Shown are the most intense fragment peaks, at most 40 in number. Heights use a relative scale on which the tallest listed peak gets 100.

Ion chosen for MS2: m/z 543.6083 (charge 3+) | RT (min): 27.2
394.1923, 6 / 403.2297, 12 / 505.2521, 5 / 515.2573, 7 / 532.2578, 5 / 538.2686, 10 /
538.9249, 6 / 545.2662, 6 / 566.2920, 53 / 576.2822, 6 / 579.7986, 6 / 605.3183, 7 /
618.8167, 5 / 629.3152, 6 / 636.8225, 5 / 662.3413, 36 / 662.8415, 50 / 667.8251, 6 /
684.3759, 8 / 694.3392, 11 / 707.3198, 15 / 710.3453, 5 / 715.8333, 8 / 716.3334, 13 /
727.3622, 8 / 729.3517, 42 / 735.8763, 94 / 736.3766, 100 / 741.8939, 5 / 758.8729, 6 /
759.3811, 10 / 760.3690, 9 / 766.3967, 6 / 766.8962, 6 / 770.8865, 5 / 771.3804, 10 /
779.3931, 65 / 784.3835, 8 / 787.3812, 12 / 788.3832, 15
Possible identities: {"ASFNRPNLYYEVR": "secure, 99%"}
Mods: none | Molecular formula: C74H109N21O21 | Precursor error: -4.7 ppm | Explained intensity: 73% | Bonds covered: 9 of 12 | Precursor neutral mass: 1627.803 Da
Assigned peaks:
736.38  y11 2+ iso1
735.88  y11 2+
779.39  y12 2+
566.29  y4
662.84  y10 2+ iso1
729.35  y5
662.34  y10 2+
787.38  b7
403.23  y3
759.38  a7
727.36  y11-NH3 2+
605.32  y9 2+
394.19  b7 2+
576.28  b5
770.89  y12-NH3 2+
505.25  internal SFNR

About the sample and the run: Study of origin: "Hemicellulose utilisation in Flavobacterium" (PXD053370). The sample was taken from Flavobacterium sp. F52. Sample details: strain: DSM2064 (UW101); material: whole cells; medium: minimal A medium with xyloglucan. Peptides were generated by digestion with trypsin. MS used: Orbitrap Fusion.